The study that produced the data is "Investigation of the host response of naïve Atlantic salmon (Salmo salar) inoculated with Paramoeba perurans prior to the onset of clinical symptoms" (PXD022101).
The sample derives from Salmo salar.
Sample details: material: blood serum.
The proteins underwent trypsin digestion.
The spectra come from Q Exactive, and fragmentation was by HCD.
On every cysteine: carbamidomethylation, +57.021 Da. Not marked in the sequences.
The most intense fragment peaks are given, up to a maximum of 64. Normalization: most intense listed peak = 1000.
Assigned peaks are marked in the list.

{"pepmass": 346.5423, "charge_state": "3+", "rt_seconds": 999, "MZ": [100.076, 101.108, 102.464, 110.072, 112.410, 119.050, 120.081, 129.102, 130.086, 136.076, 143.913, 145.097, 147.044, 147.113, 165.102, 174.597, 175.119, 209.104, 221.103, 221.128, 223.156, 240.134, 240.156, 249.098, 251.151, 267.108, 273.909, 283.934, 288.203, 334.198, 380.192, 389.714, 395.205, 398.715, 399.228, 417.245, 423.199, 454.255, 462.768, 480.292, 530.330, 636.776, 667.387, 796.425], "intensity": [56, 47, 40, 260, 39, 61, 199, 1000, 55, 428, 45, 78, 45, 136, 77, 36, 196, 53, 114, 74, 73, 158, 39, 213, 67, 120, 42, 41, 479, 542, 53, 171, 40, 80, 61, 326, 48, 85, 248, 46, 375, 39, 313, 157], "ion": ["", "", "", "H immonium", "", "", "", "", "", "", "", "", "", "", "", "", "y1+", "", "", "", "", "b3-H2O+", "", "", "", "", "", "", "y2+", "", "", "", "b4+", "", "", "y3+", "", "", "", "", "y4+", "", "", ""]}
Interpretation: SGIHLLEIR
ID confidence: favoured
Other possibilities: KIEEHILR, outside chance
Precursor neutral mass: 1036.605 Da